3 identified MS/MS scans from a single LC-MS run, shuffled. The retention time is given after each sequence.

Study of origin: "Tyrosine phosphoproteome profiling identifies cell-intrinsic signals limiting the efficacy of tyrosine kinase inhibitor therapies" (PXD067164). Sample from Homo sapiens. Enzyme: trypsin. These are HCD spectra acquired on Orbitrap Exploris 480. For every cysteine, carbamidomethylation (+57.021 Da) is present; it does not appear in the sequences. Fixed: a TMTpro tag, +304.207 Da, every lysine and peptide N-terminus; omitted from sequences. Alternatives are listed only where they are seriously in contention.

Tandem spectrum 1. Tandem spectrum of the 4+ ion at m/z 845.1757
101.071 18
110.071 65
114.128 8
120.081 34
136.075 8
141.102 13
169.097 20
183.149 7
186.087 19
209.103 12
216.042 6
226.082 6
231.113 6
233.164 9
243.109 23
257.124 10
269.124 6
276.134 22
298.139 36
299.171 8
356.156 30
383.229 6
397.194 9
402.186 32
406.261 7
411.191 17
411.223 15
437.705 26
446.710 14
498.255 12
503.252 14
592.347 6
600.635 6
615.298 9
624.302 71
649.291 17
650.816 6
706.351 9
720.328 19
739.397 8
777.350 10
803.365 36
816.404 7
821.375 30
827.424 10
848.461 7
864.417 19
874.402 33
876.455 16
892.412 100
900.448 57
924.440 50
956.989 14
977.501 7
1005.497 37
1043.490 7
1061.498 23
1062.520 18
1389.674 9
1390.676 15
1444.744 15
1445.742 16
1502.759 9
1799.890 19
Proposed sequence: TY(ph)ATALGQGAFLPAELSLQHPETQIHAE - 0.99
Annotation: 892.412 is b5+, 110.071 is immonium H, 900.448 is y16++, 924.440 is y8+, 1005.497 is b6+, 803.365 is b4-H2O+, 298.139 is internal PAE, 120.081 is immonium F, 874.402 is b5-H2O+, 356.156 is y3+, 821.375 is b4+, 243.109 is internal GQG, 1061.498 is y9+, 276.134 is internal GAF, 169.097 is internal PA, 720.328 is b3+, 864.417 is a5+, 186.087 is internal GQ, 1799.890 is y16+, 101.071 is immonium Q, 1062.520 is b7+, 649.291 is b2+, 411.223 is internal LPAE, 956.989 is y17++, 141.102 is internal PA-CO, 209.103 is internal HA, 498.255 is internal PAELS, 257.124 is internal QGA, 706.351 is internal PETQIH, 397.194 is y10+++, 1502.759 is y13+, 1389.674 is y12+, 299.171 is internal LGQ, 136.075 is immonium Y, 1043.490 is y9-H2O+, 816.404 is y14++, 406.261 is b1+, 977.501 is a6+, 216.042 is immonium Y(ph), 600.635 is y16+++
Recorded at 127.1 min

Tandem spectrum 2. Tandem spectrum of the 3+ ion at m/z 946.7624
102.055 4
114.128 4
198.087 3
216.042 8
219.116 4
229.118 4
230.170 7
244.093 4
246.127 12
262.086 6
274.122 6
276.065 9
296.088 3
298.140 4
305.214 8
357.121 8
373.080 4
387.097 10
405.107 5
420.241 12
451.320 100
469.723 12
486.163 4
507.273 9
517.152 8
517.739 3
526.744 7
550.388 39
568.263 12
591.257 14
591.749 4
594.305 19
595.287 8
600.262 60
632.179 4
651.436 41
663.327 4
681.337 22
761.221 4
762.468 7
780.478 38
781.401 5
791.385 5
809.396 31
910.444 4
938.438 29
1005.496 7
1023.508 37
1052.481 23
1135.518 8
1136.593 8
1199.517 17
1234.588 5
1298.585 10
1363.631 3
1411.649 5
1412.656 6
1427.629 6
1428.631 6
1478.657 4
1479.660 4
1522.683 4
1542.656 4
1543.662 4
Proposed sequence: DSSSQENM(ox)VEDCLY(ph)ETVK - 0.99
Annotation: 451.320 is y1+, 651.436 is y3+, 550.388 is y2+, 780.478 is y4+, 1023.508 is y5+, 809.396 is b5+, 938.438 is b6+, 1052.481 is b7+, 681.337 is b4+, 594.305 is b3+, 1199.517 is b8+, 420.241 is b1+, 246.127 is internal CL-CO, 387.097 is internal EDC-H2O, 1298.585 is b9+, 276.065 is internal DC, 507.273 is b2+, 1136.593 is y6+, 357.121 is internal LY(ph), 517.152 is internal CLY(ph), 216.042 is immonium Y(ph), 305.214 is intact tag, 1135.518 is b8-CH4SO+, 762.468 is y4-H2O+, 1005.496 is y5-H2O+, 262.086 is internal NM(ox), 1412.656 is y8+ M+1, 274.122 is internal CL, 1428.631 is b10+ M+1, 1427.629 is b10+, 791.385 is b5-H2O+, 405.107 is internal EDC, 1234.588 is b9-CH4SO+, 781.401 is a5+, 1411.649 is y8+, 486.163 is internal LY(ph)E, 1543.662 is b11+ M+1, 663.327 is b4-H2O+, 1542.656 is b11+, 373.080 is internal Y(ph)E, 1479.660 is b11-CH4SO+ M+1, 910.444 is a6+, 1478.657 is b11-CH4SO+, 632.179 is internal DCLY(ph), 229.118 is internal VE, 244.093 is internal EN, 102.055 is immonium E, 1522.683 is y9-H2O+, 1363.631 is b10-CH4SO+
Recorded at 99.6 min

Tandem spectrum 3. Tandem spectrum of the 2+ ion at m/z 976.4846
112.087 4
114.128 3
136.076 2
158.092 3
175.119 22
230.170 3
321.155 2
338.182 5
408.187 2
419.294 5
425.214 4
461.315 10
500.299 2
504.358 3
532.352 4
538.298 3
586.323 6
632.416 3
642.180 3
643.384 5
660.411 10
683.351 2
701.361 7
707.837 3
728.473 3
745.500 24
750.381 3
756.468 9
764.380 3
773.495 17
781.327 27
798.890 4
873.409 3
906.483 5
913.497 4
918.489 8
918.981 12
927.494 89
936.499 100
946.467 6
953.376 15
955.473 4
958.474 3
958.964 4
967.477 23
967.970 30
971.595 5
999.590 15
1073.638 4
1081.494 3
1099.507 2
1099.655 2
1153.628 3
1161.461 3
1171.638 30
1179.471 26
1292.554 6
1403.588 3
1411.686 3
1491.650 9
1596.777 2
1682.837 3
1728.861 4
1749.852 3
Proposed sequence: RAQIPEGDY(ph)LSYR - 0.99
Annotation: 927.494 is precursor-H3PO4++, 967.970 is precursor-NH3++, 1171.638 is b8+, 781.327 is y5+, 1179.471 is y9+, 745.500 is a4+, 967.477 is precursor-H2O++, 175.119 is y1+, 773.495 is b4+, 953.376 is y7+, 999.590 is b6+, 660.411 is b3+, 461.315 is b1+, 756.468 is b4-NH3+, 1491.650 is y12+, 586.323 is b8++, 1292.554 is y10+, 643.384 is b3-NH3+, 338.182 is y2+, 971.595 is a6+, 532.352 is b2+, 425.214 is y3+, 112.087 is immonium R-NH3, 798.890 is b11-H2O++, 1403.588 is y11-NH3+, 1161.461 is y9-H2O+, 707.837 is b9++, 632.416 is a3+, 642.180 is internal PEGDY(ph), 764.380 is b10++, 1153.628 is b8-H2O+, 538.298 is y4+, 158.092 is y1-NH3+, 504.358 is a2+, 136.076 is immonium Y, 408.187 is y3-NH3+, 321.155 is y2-NH3+, 500.299 is b6++, 1596.777 is b11-H2O+
Recorded at 64.6 min